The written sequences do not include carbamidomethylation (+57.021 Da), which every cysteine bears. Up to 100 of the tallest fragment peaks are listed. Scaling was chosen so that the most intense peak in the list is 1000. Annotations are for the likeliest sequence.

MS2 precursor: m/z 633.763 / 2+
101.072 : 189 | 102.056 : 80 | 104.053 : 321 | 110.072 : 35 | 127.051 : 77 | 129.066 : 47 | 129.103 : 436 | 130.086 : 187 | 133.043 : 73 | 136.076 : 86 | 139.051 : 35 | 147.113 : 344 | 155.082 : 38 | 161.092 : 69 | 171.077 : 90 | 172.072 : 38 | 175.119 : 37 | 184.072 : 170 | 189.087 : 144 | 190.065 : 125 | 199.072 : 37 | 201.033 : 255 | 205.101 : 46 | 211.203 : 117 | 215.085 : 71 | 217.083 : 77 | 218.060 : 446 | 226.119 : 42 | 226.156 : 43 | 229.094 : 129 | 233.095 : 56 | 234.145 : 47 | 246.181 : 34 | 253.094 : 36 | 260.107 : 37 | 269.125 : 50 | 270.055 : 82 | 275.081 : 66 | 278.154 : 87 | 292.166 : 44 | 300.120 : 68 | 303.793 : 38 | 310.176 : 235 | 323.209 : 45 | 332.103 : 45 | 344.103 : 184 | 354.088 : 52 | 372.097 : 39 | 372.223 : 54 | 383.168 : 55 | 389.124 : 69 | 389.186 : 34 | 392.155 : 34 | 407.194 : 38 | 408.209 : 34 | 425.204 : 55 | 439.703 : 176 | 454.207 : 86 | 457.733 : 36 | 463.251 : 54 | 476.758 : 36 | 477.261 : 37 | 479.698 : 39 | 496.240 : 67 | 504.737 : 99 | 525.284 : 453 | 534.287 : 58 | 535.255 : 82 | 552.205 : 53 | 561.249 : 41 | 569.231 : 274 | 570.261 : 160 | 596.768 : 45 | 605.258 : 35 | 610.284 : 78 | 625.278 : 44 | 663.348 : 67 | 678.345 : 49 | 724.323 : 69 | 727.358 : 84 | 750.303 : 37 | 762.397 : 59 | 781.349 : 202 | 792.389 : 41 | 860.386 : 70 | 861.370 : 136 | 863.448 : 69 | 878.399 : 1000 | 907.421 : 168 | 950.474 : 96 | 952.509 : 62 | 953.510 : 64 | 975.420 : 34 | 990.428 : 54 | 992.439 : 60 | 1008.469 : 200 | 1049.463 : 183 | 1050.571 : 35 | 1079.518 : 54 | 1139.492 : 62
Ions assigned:
m/z 129.103: y1-H2O
m/z 130.086: y1-NH3
m/z 133.043: imm(C(cam))
m/z 136.076: imm(Y)
m/z 147.113: y1
m/z 190.065: a2
m/z 218.060: b2
m/z 269.125: internal GNP
m/z 275.081: b3
m/z 292.166: y2-H2O
m/z 310.176: y2
m/z 332.103: internal CGN
m/z 372.097: b4-NH3
m/z 383.168: internal NPGN
m/z 389.124: b4
m/z 407.194: y3-H2O
m/z 425.204: y3
m/z 439.703: y8^2
m/z 454.207: internal PGNNA
m/z 496.240: y4
m/z 569.231: internal PGNNAD
m/z 605.258: y11^2
m/z 610.284: y5
m/z 724.323: y6
m/z 781.349: y7
m/z 860.386: y8-H2O
m/z 861.370: y8-NH3
m/z 878.399: y8
m/z 975.420: y9-NH3
m/z 992.439: y9
m/z 1049.463: y10
Putative peptide: GCGNPGNNADYK (almost certain, 99%)
Molecular formula: C50H75N17O20S | Monoisotopic mass: 1265.5095 Da | Share of listed intensity explained: 47% | Cleavages seen: 11 of 11 | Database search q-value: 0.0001 | Protein: Hemicentin-1-like (LOC116296164, A0A6P8I5H0) | Neutral mass: 1265.511 Da | Cleavage: one end was not made by the enzyme

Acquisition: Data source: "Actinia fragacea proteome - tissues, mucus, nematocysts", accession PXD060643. The sample was sourced from Actinia fragacea. The sample: extract: SDT buffer protein extract, trypsin digest. Proteins were digested with trypsin. Spectra were recorded on Q Exactive HF using HCD fragmentation.